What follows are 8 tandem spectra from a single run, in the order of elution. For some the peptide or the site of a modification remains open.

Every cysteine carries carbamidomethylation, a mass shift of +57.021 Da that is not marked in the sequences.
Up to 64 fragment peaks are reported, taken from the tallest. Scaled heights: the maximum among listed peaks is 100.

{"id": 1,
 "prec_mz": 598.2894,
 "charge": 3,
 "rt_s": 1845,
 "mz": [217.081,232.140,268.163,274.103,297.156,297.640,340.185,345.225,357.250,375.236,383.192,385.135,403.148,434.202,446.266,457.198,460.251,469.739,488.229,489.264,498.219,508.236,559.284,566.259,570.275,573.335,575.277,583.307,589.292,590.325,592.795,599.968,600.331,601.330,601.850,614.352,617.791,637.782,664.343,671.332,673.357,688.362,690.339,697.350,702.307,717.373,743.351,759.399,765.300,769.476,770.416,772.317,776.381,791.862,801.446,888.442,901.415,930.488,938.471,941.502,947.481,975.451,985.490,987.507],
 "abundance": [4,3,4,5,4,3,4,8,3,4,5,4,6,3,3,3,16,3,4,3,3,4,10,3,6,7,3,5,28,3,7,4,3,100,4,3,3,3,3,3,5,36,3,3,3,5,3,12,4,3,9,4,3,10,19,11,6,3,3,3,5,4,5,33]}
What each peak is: -
Best hit: none found

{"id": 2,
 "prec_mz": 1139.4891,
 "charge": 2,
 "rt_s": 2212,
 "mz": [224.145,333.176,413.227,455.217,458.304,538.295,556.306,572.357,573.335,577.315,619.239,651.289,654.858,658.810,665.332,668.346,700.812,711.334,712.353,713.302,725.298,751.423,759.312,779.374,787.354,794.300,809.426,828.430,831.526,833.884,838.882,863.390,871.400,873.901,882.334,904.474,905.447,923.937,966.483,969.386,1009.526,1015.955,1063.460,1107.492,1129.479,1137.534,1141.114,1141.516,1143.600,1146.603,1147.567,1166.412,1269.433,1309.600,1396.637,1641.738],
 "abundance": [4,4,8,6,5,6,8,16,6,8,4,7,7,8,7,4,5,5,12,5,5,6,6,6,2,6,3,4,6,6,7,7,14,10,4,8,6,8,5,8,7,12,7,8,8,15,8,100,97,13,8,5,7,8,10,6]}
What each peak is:
| m/z | ion |
|---|---|
| 1396.637 | y16 |
| 969.386 | b10 |
| 1309.600 | y15 |
| 1641.738 | y19 |
| 966.483 | y10 |
| 882.334 | b9 |
| 619.239 | b6-H2O |
| 333.176 | y3 |
Best hit: FSEGSESSASGGGGN[+0.9840]GTGLGFTEGK
Chance of being right: 45%
Runners-up: anything else (prob. 55%)

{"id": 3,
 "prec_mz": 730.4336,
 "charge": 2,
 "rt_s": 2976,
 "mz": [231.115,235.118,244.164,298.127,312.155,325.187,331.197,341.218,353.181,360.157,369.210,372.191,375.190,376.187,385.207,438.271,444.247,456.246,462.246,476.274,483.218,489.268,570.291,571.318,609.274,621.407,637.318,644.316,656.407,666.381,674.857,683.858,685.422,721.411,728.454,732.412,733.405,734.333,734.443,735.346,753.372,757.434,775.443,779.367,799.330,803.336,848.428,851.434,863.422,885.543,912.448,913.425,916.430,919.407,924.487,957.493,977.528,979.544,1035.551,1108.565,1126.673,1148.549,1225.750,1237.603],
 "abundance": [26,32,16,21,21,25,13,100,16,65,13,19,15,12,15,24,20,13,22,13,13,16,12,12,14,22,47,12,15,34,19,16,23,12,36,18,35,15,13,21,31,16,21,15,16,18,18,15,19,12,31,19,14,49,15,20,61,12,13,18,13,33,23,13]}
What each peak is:
| m/z | ion |
|---|---|
| 235.118 | b2 |
| 1225.750 | y12 |
| 685.422 | y7 |
| 462.246 | b4 |
| 775.443 | b7 |
| 757.434 | b7-H2O |
| 1126.673 | y11 |
| 885.543 | y9 |
Best hit: [+26.0157]-HAVQLLSPASIVAK
Chance of being right: 30%
Runners-up: anything else (prob. 70%)

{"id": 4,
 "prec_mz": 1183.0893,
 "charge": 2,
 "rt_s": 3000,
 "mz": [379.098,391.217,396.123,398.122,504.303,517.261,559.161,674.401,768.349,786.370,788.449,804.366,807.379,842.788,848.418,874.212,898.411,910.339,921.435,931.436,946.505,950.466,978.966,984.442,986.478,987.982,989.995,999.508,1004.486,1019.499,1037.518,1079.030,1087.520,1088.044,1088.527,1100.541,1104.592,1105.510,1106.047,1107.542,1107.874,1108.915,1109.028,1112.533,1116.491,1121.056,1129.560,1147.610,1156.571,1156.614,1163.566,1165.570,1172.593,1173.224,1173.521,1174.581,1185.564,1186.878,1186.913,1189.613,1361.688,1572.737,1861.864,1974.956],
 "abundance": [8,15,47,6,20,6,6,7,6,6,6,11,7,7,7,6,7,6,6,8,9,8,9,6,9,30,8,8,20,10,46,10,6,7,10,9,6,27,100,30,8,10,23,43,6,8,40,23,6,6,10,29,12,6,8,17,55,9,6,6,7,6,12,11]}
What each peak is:
| m/z | ion |
|---|---|
| 1004.486 | b11 |
| 504.303 | y5 |
| 1174.581 | prec-NH3++ |
| 391.217 | y4 |
| 1861.864 | b19 |
| 1974.956 | b20 |
| 804.366 | b9 |
| 986.478 | b11-H2O |
| 674.401 | y7 |
| 1361.688 | y13 |
| 786.370 | b9-H2O |
| 788.449 | y8 |
| 517.261 | b6 |
| 1087.520 | b12-H2O |
| 1156.571 | y11-NH3 |
Best hit: VTSASATGESLTSEQQNGLLVTTA
Chance of being right: 90%
Runners-up: n/a
Elemental formula: C97H165N27O41 | Calculated monoisotopic mass: 2364.1656 Da | Intensity explained: 17% | Residues the ladder does not order: V1-A6, T7-E9, S10-L11, T12-Q16, G18-L19, V21-A24

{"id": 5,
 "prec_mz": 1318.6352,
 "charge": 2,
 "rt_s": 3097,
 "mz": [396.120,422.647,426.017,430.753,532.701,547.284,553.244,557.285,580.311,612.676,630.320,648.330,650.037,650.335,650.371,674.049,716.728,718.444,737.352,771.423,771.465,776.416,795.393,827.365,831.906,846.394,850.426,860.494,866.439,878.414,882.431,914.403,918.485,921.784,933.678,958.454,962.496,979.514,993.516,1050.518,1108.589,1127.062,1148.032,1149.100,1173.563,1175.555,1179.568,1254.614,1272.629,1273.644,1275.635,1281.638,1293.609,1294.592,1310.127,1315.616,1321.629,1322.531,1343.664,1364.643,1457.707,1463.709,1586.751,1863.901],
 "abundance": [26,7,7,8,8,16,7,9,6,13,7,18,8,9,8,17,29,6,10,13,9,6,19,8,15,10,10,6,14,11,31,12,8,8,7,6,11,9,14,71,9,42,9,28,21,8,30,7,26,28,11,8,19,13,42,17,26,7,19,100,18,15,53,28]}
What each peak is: -
Best hit: no confident match

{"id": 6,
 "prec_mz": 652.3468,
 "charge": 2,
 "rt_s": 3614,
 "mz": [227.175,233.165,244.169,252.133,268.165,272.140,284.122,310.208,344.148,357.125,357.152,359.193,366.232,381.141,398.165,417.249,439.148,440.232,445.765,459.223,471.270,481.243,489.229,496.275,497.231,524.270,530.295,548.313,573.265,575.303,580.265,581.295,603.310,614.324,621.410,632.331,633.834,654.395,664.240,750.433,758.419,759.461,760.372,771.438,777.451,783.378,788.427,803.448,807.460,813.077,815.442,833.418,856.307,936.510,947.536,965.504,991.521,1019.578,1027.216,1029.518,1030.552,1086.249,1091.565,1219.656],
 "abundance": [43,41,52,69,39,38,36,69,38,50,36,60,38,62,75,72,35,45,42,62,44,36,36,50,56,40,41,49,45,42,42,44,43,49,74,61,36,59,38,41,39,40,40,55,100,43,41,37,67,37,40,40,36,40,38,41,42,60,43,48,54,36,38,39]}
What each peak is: -
Best hit: no reliable match

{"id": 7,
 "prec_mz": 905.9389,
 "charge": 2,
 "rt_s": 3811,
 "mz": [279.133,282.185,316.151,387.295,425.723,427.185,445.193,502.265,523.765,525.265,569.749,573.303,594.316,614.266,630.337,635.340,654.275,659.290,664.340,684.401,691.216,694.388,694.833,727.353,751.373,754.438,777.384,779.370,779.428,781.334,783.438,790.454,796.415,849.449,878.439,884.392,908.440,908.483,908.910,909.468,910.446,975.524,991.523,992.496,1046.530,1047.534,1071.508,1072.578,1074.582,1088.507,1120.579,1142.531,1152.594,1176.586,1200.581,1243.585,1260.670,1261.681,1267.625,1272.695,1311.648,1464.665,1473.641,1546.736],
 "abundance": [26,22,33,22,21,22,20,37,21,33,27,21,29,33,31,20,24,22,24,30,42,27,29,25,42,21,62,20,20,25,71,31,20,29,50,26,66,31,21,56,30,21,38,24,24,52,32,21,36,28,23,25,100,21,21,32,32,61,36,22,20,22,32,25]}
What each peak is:
| m/z | ion |
|---|---|
| 1152.594 | y9 |
| 909.468 | y7-H2O |
| 1267.625 | y10 |
| 316.151 | b3 |
| 884.392 | b8 |
| 427.185 | b4-H2O |
| 659.290 | b6 |
| 445.193 | b4 |
Best hit: SLDEVDPQLLEYFDK
Chance of being right: 75%
Runners-up: anything else (prob. 25%)

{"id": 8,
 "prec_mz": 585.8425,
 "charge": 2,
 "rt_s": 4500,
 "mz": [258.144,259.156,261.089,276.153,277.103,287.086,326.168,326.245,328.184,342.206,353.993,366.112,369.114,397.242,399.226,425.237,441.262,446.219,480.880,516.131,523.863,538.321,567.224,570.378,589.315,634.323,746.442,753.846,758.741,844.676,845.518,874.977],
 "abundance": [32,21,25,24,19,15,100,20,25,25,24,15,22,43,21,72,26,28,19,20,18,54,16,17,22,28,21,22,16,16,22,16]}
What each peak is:
| m/z | ion |
|---|---|
| 326.168 | b3 |
| 425.237 | b4 |
| 538.321 | b5 |
| 397.242 | a4 |
| 258.144 | y2-H2O |
| 328.184 | int(DVL) |
| 276.153 | y2 |
| 845.518 | y7 |
| 746.442 | y6 |
Best hit: [+26.0157]-IADVLLLMEK
Chance of being right: 40%
Runners-up: anything else (prob. 60%)

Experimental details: The sample was sourced from Arabidopsis thaliana. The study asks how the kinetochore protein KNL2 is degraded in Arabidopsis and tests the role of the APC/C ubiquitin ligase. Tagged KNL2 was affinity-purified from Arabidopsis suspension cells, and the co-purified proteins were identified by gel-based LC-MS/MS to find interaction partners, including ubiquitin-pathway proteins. The sample: extract: IgG bead affinity purification, in-gel tryptic digest. enzyme=trypsin. MS/MS acquired on maXis.